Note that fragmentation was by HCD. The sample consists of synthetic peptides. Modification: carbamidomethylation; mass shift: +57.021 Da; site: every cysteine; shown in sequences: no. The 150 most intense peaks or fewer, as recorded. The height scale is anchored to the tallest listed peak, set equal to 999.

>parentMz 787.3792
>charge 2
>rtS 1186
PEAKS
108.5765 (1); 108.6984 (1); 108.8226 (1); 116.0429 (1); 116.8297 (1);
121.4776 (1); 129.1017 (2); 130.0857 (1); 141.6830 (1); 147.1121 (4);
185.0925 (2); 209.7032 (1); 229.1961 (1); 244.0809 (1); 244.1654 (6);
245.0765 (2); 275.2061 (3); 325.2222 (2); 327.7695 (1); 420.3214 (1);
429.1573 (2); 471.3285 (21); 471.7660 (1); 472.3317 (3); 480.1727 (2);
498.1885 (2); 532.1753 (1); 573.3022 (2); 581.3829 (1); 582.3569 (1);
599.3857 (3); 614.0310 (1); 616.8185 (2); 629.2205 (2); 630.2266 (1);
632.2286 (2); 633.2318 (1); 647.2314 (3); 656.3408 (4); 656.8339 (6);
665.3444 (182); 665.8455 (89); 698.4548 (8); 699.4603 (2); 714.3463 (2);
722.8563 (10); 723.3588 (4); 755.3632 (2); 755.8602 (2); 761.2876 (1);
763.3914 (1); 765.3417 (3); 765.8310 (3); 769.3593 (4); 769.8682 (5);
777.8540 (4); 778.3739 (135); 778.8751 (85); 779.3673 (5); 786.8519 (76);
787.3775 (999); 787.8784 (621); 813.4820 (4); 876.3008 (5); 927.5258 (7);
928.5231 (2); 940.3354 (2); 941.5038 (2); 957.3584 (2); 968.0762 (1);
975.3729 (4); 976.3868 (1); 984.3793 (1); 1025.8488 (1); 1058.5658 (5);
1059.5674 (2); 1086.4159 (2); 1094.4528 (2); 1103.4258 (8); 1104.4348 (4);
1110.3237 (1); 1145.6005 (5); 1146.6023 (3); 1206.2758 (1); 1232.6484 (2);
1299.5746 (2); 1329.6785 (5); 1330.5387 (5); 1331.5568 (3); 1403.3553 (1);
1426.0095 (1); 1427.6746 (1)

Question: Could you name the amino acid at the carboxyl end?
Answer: K, that is, lysine.

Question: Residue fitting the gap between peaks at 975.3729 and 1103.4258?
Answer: Between the peaks lies a gap of 128.0529, matching glutamine (Q), for which the residue mass is 128.0586.

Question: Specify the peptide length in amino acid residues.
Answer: The peptide is 14 residues long.

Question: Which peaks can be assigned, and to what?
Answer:
| m/z | ion |
|---|---|
| 787.3775 | parent++ |
| 787.8784 | parent++ 13C |
| 665.3444 | y12++ |
| 778.3739 | parent-H2O++ |
| 665.8455 | y12++ 13C |
| 778.8751 | parent-H2O++ 13C |
| 471.3285 | y4 |
| 722.8563 | y13++ |
| 1103.4258 | b10 |
| 698.4548 | y6 |
| 927.5258 | y8 |
| 656.8339 | y12-NH3++ |
| 1145.6005 | y10 |
| 1329.6785 | y12 |
| 876.3008 | b8 |
| 1058.5658 | y9 |
| 975.3729 | b9 |
| 813.4820 | y7 |
| 656.3408 | y12-H2O++ |
| 723.3588 | y13++ 13C |
| 147.1121 | y1 |
| 1104.4348 | b10 13C |
| 472.3317 | y4 13C |
| 275.2061 | y2 |
| 1146.6023 | y10 13C |
| 599.3857 | y5 |
| 647.2314 | b6 |
| 629.2205 | b6-H2O |
| 699.4603 | y6 13C |
| 1059.5674 | y9 13C |
| 714.3463 | y13-NH3++ |
| 129.1017 | y1-H2O |
| 429.1573 | b4 |
| 1086.4159 | b10-NH3 |
| 928.5231 | y8 13C |
| 573.3022 | y10++ |
| 498.1885 | b5-H2O |
| 185.0925 | internal PS |
| 616.8185 | y11++ |
| 245.0765 | b2 |
| 957.3584 | b9-H2O |
| 325.2222 | internal PVK |
| 1427.6746 | y13-NH3 |
| 630.2266 | b6-H2O 13C |
| 582.3569 | y5-NH3 |
| 130.0857 | y1-NH3 |

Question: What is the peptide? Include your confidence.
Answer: EDPSSMNDVQPVKK
Confidence: 99%

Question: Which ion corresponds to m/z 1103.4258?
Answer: The identity of the m/z 1103.4258 peak is b10: the first 10 residues (EDPSSMNDVQ), charge 1+.

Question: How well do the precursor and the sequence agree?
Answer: We calculate m/z 787.3800, so the error is -1.0 ppm.

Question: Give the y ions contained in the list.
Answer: y1, y2, y4, y5, y6, y7, y8, y9, y10, y11, y12 and y13.